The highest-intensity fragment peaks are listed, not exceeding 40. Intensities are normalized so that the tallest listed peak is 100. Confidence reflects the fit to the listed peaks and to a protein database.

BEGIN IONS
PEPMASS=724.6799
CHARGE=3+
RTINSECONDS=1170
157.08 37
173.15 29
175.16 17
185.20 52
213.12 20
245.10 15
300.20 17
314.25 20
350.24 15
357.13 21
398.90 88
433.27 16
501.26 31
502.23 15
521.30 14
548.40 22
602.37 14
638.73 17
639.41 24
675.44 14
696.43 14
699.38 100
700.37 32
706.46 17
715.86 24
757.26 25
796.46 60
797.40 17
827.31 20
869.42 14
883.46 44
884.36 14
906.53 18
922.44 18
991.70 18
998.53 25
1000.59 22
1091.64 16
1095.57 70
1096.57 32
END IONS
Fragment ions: 175.16 [y1], 501.26 [y4], 602.37 [y5], 699.38 [y6], 350.24 [y6++], 796.46 [y7], 398.90 [y7++], 883.46 [y8], 998.53 [y9], 1095.57 [y10], 548.40 [y10++], 185.20 [b2], 314.25 [b3], 157.08 [a2 or y1-H2O], 700.37 [y6 M+1], 797.40 [y7 M+1], 884.36 [y8 M+1], 1096.57 [y10 M+1]
Leading candidate: ALEAGGSTSAMTPDSPPTPTQR
How sure: 90%
Lower-ranked matches: none
Modified residues: none
Error: +0.6 ppm
Intensity explained: 63%
Bonds covered: 10 of 21
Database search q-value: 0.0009
Protein match: Interferon gamma receptor 1 (Ifngr1, P15261)
Position in protein: 356-377
Organism: Mus musculus
Residues the ladder does not order: A1-L2, A4-T12, P19-Q21

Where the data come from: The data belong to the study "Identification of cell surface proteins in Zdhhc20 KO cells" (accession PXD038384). Origin (species): Mus musculus. Cleaved with trypsin. Recorded with HCD fragmentation (instrument: Orbitrap Fusion Lumos). Fragment tolerance: 0.5 m/z.